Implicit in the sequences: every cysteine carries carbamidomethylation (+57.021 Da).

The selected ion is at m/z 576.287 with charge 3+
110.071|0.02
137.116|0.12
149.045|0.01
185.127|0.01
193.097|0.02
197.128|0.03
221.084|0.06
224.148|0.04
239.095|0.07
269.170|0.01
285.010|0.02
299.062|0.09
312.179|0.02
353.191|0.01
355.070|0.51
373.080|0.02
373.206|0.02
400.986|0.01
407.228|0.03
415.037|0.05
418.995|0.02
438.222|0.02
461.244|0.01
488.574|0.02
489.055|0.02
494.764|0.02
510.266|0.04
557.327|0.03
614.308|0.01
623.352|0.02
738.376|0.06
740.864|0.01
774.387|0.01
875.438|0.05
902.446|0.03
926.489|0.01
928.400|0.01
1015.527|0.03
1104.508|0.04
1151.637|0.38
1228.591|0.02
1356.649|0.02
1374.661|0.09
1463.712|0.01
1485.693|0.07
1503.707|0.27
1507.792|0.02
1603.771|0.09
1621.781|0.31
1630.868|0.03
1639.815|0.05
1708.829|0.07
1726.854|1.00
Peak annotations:
ion	m/z
y1	185.127
y3	373.206
y4	510.266
y5	623.352
y5^2+	312.179
y6	738.376
y7	875.438
y7^2+	438.222
y8^2+	494.764
y11	1374.661
y12	1503.707
y13	1639.815
b2	224.148
b3	353.191
b9	1104.508
y10-NH3	1228.591
y10-H2O^2+	614.308
y11-H2O	1356.649
y12-H2O	1485.693
p	1726.854
H immonium	110.071
Suggested sequence: SK[Label:13C(6)15N(2)]EEQELHDIHSTR[Label:13C(6)15N(4)], very high
Mods: a heavy SILAC label on K2 and a heavy SILAC label on R14 | Chemical formula: C58[13C]12H113N17[15N]6O27 | Calculated mass: 1725.8401 Da | Explained intensity: 46% | Bond coverage: 10 of 13 | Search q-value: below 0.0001 | Neutral mass: 1725.839 Da | Order not fixed by the main ion series: E4-E6, S12-T13

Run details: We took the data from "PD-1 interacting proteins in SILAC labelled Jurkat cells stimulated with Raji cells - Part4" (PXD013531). Origin (species): Homo sapiens. Conditions of this sample: strain: Jurkat T cells with heavy-labelled Raji B cells; material: PD-1-OST affinity-purified complexes from cell lysate; extract: Strep-Tactin affinity purification. Peptides were generated by digestion with trypsin. Acquired on Orbitrap Fusion Lumos. Note that fragments of known charge are reported as if singly charged.